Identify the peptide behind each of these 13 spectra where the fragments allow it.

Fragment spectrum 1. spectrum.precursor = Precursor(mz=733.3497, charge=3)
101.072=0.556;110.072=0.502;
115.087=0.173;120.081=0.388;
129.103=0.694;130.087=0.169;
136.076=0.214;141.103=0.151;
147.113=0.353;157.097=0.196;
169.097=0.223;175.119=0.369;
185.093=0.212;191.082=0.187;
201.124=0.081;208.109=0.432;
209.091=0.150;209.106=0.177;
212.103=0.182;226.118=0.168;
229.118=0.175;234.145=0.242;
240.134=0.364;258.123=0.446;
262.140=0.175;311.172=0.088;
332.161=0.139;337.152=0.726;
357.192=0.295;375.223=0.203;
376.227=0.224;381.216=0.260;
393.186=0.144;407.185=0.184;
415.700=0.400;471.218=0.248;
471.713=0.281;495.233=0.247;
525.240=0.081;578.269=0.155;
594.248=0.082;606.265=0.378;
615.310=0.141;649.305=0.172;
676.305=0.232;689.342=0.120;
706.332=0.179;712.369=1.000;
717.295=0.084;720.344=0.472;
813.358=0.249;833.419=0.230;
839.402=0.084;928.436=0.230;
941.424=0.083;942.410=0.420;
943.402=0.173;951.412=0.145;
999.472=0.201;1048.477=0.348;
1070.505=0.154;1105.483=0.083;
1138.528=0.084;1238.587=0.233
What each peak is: y_1 147.113; y_2 234.145; y_3 381.216; y_5 615.310; y_6 712.369; y_8 928.436; y_9 999.472; y_10 1070.505; y_12 1238.587; b_2 226.118; y_1-H2O 129.103; y_1-NH3 130.087; b_2-H2O 208.109; b_2-NH3 209.091; b_3-NH3 337.152; b_6-H2O 676.305; b_7-H2O 813.358; b_7-H2O++ 407.185; b_8-H2O 941.424; b_8-NH3 942.410; b_8-H2O++ 471.218; b_8-NH3++ 471.713; a_1 101.072; internal PA-CO 141.103; internal PS-CO 157.097; internal PA 169.097; internal PS 185.093; internal PAA 240.134; internal PAAA 311.172; internal PSF 332.161; internal PENHQ 606.265; imm H 110.072; imm F 120.081
Interpretation: QPQPENHQPAAASEPSFFSK isolated at M+1
Certainty: near certain, 98%
Bonds covered: 10 of 19; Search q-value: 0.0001; Protein's organism: Neurospora crassa

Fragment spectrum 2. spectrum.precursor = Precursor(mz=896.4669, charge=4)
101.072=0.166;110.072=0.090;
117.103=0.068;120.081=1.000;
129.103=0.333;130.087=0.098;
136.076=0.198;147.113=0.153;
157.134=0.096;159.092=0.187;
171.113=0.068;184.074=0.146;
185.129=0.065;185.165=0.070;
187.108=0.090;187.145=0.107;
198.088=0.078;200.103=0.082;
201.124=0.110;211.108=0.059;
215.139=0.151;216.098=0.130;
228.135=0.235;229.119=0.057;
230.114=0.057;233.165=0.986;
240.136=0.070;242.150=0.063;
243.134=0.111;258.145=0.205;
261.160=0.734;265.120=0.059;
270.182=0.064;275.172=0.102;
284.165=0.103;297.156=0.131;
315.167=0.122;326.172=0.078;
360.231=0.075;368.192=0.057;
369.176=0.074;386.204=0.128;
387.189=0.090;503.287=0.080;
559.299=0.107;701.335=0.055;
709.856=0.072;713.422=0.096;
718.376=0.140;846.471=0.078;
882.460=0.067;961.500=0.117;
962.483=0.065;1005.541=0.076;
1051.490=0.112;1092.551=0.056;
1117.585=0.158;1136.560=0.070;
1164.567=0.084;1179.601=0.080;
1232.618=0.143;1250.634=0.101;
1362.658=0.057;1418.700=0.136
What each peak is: y_1 147.113; y_4 503.287; y_6 718.376; y_7 846.471; y_8 961.500; y_10 1117.585; y_10++ 559.299; y_11 1232.618; y_12 1418.700; y_12++ 709.856; b_2 261.160; b_3 360.231; y_1-H2O 129.103; y_1-NH3 130.087; y_2-H2O 258.145; y_3-H2O 386.204; y_3-NH3 387.189; y_12-NH3++ 701.335; a_2 233.165; internal AI-CO 157.134; internal VA 171.113; internal AI 185.129; internal SV 187.108; internal IT-CO 187.145; internal QS-H2O 198.088; internal AQ 200.103; internal IT 215.139; internal QS 216.098; internal VQ 228.135; internal QI 242.150; internal VQS-H2O 297.156; internal VQS 315.167; imm Q 101.072; imm F 120.081; imm W 159.092
Interpretation: FLVQSVAITGDKEFTNVAQIWDGVDKSQVQEK isolated at M+3
Certainty: likely, 80%
Other candidates: FLVQSVAITGDKEFTN[+0.9840]VAQIWDGVDKSQVQEK isolated at M+2, long shot, 5%
Deamidation and a 13C precursor both add about 1 Da.
Protein's organism: Neurospora crassa

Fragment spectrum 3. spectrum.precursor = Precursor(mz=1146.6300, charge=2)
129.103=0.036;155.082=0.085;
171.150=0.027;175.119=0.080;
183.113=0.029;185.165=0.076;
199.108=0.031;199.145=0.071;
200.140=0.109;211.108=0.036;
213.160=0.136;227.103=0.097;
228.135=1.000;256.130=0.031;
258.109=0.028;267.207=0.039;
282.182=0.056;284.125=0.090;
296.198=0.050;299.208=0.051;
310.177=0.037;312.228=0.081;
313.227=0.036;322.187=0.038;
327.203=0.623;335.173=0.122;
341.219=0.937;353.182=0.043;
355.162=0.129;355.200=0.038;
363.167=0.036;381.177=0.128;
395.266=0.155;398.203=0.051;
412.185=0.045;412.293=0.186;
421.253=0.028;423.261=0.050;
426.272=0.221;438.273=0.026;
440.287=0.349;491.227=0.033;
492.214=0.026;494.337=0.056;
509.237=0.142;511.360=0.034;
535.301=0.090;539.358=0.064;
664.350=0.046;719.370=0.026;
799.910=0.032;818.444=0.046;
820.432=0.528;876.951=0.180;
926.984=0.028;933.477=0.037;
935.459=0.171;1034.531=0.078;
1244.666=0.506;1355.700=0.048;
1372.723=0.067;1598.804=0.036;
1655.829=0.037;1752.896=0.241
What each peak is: y_1 175.119; y_2 322.187; y_3 421.253; y_4 535.301; y_5 664.350; y_7 820.432; y_8 935.459; y_9 1034.531; y_11 1244.666; y_12 1372.723; y_14 1598.804; y_14++ 799.910; y_15 1655.829; y_16 1752.896; y_16++ 876.951; b_2 228.135; b_3 341.219; b_4 440.287; b_5 539.358; y_12-NH3 1355.700; b_2-NH3 211.108; b_4-NH3 423.261; a_2 200.140; a_3 313.227; a_4 412.293; a_5 511.360; internal PG 155.082; internal VV-CO 171.150; internal LV-CO 185.165; internal PE-CO 199.108; internal VV 199.145; internal LV 213.160; internal PE 227.103; internal EQ 258.109; internal GPE 284.125; internal VVP 296.198; internal LVV 312.228; internal NLV 327.203; internal PEQ 355.162; internal PGPE 381.177; internal GPEQ 412.185; internal NLVV 426.272; internal QPLV 438.273; internal PGPEQ 509.237
Interpretation: INLVVPGPEQPLVDGVENVFR isolated at M+1
Certainty: near certain, 99%
Bonds covered: 16 of 20; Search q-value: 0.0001; Protein's organism: Neurospora crassa

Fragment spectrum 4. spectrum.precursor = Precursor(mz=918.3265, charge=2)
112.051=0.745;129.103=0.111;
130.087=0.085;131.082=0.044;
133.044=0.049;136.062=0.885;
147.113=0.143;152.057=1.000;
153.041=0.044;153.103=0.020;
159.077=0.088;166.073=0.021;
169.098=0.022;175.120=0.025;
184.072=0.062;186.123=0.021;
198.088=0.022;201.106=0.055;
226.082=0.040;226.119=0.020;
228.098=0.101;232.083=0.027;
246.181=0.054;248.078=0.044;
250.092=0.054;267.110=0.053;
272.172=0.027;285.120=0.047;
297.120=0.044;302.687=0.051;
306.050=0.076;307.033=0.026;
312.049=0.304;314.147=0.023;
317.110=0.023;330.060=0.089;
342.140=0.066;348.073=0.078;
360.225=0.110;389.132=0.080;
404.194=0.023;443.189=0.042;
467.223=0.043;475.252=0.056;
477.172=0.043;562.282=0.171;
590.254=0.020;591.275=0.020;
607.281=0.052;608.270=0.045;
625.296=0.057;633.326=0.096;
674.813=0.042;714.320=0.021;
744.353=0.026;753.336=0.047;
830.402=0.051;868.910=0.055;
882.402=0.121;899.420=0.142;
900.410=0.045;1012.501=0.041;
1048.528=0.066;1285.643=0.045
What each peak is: y_1 147.113; y_2 246.181; y_3 360.225; y_4 475.252; y_5 562.282; y_6 633.326; b_2 159.077; y_1-H2O 129.103; y_1-NH3 130.087; y_7-NH3 744.353; y_8-H3PO4 830.402; b_3-H3PO4 228.098; b_4-H3PO4 342.140; b_5-H3PO4 443.189; a_2 131.082
Interpretation: SAS[+79.9663]NTS[+79.9663]LSS[+79.9663]QASDNVK
Certainty: toss-up, 40%
Other candidates: SASNT[+79.9663]S[+79.9663]LSS[+79.9663]QASDNVK, long shot, 15%; SAS[+79.9663]NTSLS[+79.9663]S[+79.9663]QASDNVK, long shot, 10%; SAS[+79.9663]NTS[+79.9663]LS[+79.9663]SQASDNVK, long shot, 5%
These differ only in where the modification sits.

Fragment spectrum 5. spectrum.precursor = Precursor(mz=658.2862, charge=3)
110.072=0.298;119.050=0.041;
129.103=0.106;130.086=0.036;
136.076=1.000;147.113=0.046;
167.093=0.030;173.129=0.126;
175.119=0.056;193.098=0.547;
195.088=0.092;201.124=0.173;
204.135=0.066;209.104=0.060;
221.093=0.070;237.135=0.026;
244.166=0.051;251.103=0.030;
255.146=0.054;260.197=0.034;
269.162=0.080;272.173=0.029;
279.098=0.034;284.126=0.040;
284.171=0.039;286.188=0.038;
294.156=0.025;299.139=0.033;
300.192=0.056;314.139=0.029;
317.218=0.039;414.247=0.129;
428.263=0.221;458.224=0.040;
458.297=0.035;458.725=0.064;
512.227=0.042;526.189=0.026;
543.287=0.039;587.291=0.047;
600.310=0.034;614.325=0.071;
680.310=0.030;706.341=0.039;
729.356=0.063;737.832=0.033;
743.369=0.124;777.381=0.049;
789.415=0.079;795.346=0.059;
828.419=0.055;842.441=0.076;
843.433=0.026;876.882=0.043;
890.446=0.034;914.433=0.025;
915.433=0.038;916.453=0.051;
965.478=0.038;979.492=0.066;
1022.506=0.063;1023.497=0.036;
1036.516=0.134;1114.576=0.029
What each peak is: no ion series assigned
Interpretation: no peptide assigned

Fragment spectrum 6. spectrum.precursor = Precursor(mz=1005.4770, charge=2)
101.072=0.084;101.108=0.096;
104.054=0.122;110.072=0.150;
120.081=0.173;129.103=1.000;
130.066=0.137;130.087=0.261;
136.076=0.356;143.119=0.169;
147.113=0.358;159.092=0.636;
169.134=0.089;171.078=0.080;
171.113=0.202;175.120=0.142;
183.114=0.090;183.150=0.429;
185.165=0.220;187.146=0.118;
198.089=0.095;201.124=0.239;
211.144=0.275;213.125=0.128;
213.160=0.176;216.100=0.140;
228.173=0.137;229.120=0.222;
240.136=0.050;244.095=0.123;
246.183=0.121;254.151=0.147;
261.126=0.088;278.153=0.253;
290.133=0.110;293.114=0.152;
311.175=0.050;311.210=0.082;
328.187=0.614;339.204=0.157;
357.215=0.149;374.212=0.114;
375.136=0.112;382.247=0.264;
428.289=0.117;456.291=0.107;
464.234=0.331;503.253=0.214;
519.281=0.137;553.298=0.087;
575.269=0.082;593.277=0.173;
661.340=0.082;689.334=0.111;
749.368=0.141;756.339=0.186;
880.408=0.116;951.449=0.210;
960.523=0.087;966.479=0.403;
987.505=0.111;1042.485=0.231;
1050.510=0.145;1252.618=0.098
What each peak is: y_1 147.113; y_2 278.153; y_3 464.234; y_4 593.277; y_5 756.339; y_7 966.479; b_2 228.173; b_3 357.215; b_10 1042.485; b_12 1252.618; y_1-H2O 129.103; y_1-NH3 130.087; y_2-NH3 261.126; y_4-H2O 575.269; b_2-NH3 211.144; b_3-H2O 339.204; b_5-NH3 553.298; a_1 101.108; internal VEV 328.187; internal PLYE 503.253; internal PLYEW 689.334; imm M 104.054; imm Y 136.076; imm W 159.092
Interpretation: KVEVNGDNADPLYEWMK isolated at M+2
Certainty: near certain, 99%
Bonds covered: 8 of 16; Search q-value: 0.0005; Protein's organism: Neurospora crassa

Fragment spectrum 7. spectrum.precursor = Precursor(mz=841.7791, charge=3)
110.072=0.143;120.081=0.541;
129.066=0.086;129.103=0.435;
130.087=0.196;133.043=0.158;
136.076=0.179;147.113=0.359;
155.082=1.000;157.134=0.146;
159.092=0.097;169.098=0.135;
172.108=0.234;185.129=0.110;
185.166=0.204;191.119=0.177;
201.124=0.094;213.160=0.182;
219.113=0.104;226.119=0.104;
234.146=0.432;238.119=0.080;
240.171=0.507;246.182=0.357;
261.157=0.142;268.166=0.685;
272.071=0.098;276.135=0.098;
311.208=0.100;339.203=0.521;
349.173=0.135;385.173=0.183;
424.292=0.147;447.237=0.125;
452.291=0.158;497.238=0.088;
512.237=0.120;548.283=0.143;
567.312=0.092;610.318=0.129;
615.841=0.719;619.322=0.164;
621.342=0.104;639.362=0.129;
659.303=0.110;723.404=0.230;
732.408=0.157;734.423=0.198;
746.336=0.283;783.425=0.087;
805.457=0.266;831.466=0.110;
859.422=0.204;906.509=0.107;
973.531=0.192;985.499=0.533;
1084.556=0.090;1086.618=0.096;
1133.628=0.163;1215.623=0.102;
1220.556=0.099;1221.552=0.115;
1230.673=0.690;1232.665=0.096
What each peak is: y_1 147.113; y_2 261.157; y_3 447.237; y_4 548.283; y_5 619.322; y_6 732.408; y_7 831.466; y_11 1215.623; b_2 219.113; b_3 276.135; b_6 639.362; b_9 906.509; y_1-H2O 129.103; y_1-NH3 130.087; b_6-H2O 621.342; a_2 191.119; internal PGI 268.166; internal PSAE 385.173; imm H 110.072; imm F 120.081; imm C(cam) 133.043; imm W 159.092
Interpretation: FAGLIHPGIIGC[+57.0215]APSAEVLATWNK isolated at M+1
Certainty: near certain, 99%
Bonds covered: 12 of 23; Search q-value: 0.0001; Protein's organism: Neurospora crassa

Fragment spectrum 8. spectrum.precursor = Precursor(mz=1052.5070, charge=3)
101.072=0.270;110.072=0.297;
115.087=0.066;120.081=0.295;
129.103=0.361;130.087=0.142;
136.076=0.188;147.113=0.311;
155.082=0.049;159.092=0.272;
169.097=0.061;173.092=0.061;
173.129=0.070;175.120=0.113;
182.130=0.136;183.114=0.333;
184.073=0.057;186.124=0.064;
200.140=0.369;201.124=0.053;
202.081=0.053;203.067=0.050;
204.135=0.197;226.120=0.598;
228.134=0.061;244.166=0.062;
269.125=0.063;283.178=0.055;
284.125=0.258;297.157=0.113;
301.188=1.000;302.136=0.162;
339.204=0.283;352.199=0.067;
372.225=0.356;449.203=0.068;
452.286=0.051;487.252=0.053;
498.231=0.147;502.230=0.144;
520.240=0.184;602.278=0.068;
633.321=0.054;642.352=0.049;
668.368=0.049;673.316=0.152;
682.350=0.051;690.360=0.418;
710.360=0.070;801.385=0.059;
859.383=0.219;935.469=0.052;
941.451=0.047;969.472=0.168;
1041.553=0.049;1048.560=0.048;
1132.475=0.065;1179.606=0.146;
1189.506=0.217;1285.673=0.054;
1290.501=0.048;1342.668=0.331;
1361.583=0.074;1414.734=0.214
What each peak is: y_1 147.113; y_2 204.135; y_3 301.188; y_4 372.225; y_5 487.252; y_6 602.278; y_7 673.316; y_9 859.383; y_12 1132.475; y_13 1189.506; y_15 1361.583; b_2 203.067; b_3 302.136; b_4 449.203; b_5 520.240; b_6 633.321; b_9 969.472; b_11 1179.606; b_12 1342.668; y_1-H2O 129.103; y_1-NH3 130.087; y_2-H2O 186.124; y_3-H2O 283.178; b_3-H2O 284.125; b_5-H2O 502.230; internal PG 155.082; internal AP 169.097; internal AT 173.092; internal GGS-H2O 184.073; internal GGS 202.081; internal APG 226.120; imm Q 101.072; imm H 110.072; imm F 120.081; imm Y 136.076
Interpretation: DSVFAIAQHPIYPQ[+0.9840]LIATGGSEGEADDAPGK
Certainty: toss-up, 45%
Other candidates: DSVFAIAQHPIYPQLIATGGSEGEADDAPGK isolated at M+1, toss-up, 45%
Deamidation and a 13C precursor both add about 1 Da.
Protein's organism: Neurospora crassa

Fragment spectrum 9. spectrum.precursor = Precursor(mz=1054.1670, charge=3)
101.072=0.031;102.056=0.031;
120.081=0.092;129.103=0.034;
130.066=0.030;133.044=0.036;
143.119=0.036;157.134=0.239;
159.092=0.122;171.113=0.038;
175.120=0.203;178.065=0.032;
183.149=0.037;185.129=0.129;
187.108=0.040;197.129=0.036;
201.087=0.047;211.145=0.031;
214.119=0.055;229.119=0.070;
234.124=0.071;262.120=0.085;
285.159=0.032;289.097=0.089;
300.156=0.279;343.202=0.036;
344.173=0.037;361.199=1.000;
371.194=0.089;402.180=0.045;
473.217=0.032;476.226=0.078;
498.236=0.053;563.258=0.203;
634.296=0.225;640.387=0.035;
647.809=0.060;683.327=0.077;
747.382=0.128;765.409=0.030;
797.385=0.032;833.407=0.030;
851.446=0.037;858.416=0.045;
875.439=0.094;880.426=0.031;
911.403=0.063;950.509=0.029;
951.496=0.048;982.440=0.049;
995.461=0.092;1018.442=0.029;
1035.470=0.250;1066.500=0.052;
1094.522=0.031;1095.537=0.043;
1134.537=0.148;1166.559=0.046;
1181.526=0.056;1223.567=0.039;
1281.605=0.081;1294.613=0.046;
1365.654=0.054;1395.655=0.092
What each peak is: y_1 175.120; y_2 361.199; y_3 476.226; y_4 563.258; y_5 634.296; y_6 747.382; y_7 875.439; y_8 1035.470; y_9 1134.537; y_10 1281.605; y_11 1395.655; b_2 185.129; b_3 300.156; b_4 371.194; b_8 851.446; b_9 950.509; b_13 1365.654; b_13++ 683.327; b_15++ 797.385; y_2-NH3 344.173; y_7-NH3 858.416; y_8-NH3 1018.442; a_2 157.134; internal AV-CO 143.119; internal AV 171.113; internal PV 197.129; internal EA 201.087; internal VN 214.119; internal ID 229.119; internal NF-CO 234.124; internal NF 262.120; internal VNA 285.159; internal C[+57.0215]Q 289.097; internal C[+57.0215]QL 402.180; internal C[+57.0215]QLA 473.217; imm Q 101.072; imm E 102.056; imm F 120.081; imm C(cam) 133.044; imm W 159.092
Interpretation: AIDAPVFHVNADDVEAVNFVC[+57.0215]QLASDWR isolated at M+2
Certainty: likely, 75%
Other candidates: AIDAPVFHVNADDVEAVN[+0.9840]FVC[+57.0215]QLASDWR isolated at M+1, long shot, 25%
Deamidation and a 13C precursor both add about 1 Da.
Protein's organism: Neurospora crassa

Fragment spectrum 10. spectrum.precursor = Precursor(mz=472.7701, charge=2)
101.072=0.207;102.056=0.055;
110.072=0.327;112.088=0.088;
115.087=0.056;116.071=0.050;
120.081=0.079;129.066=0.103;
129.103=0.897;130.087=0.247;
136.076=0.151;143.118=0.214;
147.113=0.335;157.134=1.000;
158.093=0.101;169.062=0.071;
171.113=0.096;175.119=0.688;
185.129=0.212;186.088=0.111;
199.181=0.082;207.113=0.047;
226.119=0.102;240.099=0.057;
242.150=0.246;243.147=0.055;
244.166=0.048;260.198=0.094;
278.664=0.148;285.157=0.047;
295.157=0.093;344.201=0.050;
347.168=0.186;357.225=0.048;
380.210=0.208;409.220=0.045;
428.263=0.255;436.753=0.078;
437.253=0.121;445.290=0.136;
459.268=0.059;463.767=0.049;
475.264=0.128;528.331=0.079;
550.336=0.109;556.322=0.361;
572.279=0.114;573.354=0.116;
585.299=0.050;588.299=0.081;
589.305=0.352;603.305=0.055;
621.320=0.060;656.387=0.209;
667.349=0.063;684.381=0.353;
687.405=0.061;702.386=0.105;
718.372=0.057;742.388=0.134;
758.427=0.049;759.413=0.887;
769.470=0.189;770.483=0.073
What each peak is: y_1 175.119; y_3 347.168; y_4 475.264; y_5 589.305; y_5++ 295.157; y_6 702.386; y_7 759.413; y_7++ 380.210; y_8++ 436.753; b_2 185.129; b_3 242.150; y_1-NH3 158.093; y_5-NH3 572.279; y_6-H2O 684.381; y_7-NH3 742.388; a_2 157.134; internal IG-CO 143.118; internal IG 171.113; internal NK 243.147; internal GLN 285.157; imm R-NH3 112.088; y_8++ 13C 437.253
Interpretation: AIGLNKGDR isolated at M+1
Certainty: near certain, 99%
Bonds covered: 7 of 8; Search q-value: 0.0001; Protein's organism: Neurospora crassa

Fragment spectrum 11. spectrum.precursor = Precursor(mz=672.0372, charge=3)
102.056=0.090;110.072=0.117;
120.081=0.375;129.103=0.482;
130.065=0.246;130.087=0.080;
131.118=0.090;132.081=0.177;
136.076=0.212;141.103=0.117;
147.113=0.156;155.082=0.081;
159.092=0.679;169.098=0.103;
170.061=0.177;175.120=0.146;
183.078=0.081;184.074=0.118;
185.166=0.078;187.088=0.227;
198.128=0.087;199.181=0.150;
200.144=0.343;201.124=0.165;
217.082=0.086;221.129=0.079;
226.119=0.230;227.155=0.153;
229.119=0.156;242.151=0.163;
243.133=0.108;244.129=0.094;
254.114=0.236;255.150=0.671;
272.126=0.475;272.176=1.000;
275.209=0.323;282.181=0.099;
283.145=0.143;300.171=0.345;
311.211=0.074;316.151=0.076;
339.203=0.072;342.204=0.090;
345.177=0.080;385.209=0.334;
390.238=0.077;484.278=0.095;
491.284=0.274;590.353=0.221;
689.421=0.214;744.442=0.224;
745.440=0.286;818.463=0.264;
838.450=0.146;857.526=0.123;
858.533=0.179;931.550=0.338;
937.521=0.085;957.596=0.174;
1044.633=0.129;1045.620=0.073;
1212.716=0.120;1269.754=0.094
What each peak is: y_1 147.113; y_2 275.209; y_3 390.238; y_4 491.284; y_5 590.353; y_6 689.421; y_7 818.463; y_8 931.550; y_9 1044.633; y_11 1212.716; y_12 1269.754; b_2 300.171; y_1-H2O 129.103; y_1-NH3 130.087; a_2 272.176; internal GPA 226.119; internal PAL 282.181; internal IDS 316.151; internal GPAL 339.203; internal LID 342.204; internal TDK 345.177; imm E 102.056; imm W 159.092
Interpretation: WLIDSEGPALLEVVTDKK isolated at M+1
Certainty: near certain, 99%
Bonds covered: 12 of 17; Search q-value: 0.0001; Protein's organism: Neurospora crassa

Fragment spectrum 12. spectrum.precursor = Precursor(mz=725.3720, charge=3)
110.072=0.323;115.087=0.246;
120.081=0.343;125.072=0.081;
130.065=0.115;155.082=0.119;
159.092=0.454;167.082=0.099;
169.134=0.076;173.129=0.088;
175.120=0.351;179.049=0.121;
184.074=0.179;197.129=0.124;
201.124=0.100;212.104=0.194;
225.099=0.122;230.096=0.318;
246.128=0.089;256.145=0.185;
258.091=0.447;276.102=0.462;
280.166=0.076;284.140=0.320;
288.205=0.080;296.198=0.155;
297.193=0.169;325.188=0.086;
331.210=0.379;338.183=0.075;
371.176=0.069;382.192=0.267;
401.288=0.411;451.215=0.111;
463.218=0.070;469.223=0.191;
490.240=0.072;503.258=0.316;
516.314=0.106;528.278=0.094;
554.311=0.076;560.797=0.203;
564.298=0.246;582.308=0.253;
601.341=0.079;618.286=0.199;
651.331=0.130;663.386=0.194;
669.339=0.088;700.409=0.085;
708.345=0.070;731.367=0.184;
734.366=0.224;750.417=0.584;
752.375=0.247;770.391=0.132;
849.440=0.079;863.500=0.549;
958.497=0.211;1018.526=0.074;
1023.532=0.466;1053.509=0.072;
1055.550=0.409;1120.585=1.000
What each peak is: y_1 175.120; y_2 288.205; y_3 401.288; y_4 516.314; y_5 663.386; y_6 750.417; y_7 863.500; y_8 1023.532; y_9 1120.585; y_9++ 560.797; b_3 382.192; b_4 469.223; b_5 582.308; b_6 669.339; b_7 770.391; b_9 1053.509; y_8-H2O++ 503.258; b_4-H2O 451.215; b_5-H2O 564.298; b_6-H2O 651.331; b_7-H2O 752.375; b_8-H2O 849.440; a_5 554.311; internal SL-CO 173.129; internal SL 201.124; internal HS 225.099; internal PC[+57.0215]-CO 230.096; internal PW-CO 256.145; internal PC[+57.0215] 258.091; internal PW 284.140; internal LHS 338.183; internal PC[+57.0215]L 371.176; internal LSFD 463.218; imm H 110.072; imm F 120.081; imm W 159.092
Interpretation: MLHSLSTPWPC[+57.0215]LSFDIIR isolated at M+1
Certainty: near certain, 99%
Bonds covered: 14 of 17; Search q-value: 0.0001; Protein's organism: Neurospora crassa

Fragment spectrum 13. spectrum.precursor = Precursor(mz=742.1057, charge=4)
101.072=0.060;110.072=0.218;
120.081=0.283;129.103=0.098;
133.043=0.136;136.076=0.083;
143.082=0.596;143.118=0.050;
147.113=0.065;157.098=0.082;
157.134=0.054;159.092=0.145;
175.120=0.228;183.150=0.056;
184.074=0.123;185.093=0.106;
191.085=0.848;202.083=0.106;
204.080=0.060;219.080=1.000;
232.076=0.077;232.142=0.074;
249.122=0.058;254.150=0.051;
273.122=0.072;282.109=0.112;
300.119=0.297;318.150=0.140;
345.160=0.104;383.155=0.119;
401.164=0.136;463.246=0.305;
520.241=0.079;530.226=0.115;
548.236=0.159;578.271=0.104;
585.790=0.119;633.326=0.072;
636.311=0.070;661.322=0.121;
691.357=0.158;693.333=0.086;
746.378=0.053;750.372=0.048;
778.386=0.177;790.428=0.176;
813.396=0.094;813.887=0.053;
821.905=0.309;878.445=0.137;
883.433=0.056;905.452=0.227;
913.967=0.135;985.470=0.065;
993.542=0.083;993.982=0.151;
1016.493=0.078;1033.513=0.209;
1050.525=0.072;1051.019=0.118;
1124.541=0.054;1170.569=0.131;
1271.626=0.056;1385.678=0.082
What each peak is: y_1 175.120; y_3 463.246; y_4 578.271; y_5 691.357; y_6 790.428; y_7 905.452; y_8 1033.513; y_9 1170.569; y_9++ 585.790; y_10 1271.626; y_10++ 636.311; y_11 1385.678; y_11++ 693.333; y_13++ 778.386; y_14++ 821.905; y_15++ 878.445; y_16++ 913.967; y_17++ 993.982; y_18++ 1050.525; b_2 219.080; b_3 318.150; y_8-NH3 1016.493; y_14-NH3++ 813.396; y_17-NH3++ 985.470; a_2 191.085; internal PS-CO 157.098; internal PS 185.093; internal C[+57.0215]A-CO 204.080; internal C[+57.0215]A 232.076; internal TF 249.122; internal PSD-H2O 282.109; internal PSD 300.119; internal LC[+57.0215]A 345.160; internal PSDTF 548.236; internal PSDTFL 661.322; imm Q 101.072; imm H 110.072; imm F 120.081; imm C(cam) 133.043; y_18++ 13C 1051.019
Interpretation: SMVPSDTFLC[+57.0215]ALSGINTHQDVLDC[+57.0215]KR isolated at M+1
Certainty: near certain, 99%
Bonds covered: 18 of 25; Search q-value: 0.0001; Protein's organism: Neurospora crassa

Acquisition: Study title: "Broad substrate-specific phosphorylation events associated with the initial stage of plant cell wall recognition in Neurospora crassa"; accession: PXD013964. The origin of the sample is Neurospora crassa. enzyme=trypsin. Instrument = Q Exactive.